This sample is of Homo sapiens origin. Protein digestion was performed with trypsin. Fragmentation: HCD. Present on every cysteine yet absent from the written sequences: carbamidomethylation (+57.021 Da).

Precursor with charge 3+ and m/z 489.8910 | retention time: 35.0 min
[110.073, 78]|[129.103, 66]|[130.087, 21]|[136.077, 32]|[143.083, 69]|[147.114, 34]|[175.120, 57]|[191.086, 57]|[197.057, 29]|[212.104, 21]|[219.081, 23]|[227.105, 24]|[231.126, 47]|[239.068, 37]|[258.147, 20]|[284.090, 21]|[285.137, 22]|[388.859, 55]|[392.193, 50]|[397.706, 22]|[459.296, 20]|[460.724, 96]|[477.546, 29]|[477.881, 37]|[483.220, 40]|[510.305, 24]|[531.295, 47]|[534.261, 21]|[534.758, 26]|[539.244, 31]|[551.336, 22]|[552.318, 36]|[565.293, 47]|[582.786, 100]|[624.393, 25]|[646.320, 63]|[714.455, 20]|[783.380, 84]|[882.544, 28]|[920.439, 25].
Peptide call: TSN[+0.9840]PFHHDQLDR, probability 0.85 / another sequence or form, probability 0.15
Mods: deamidation on N3
Calculated monoisotopic mass: 1466.6539 Da
Bond coverage: 7 of 11
Ion assignments: 110.07 -> imm H, 175.12 -> y1, 388.86 -> y9^3, 392.19 -> y6^2, 460.72 -> y7^2, 531.30 -> y4, 534.26 -> y8^2, 534.76 -> y8^2 iso1, 582.79 -> y9^2, 646.32 -> y5, 783.38 -> y6, 920.44 -> y7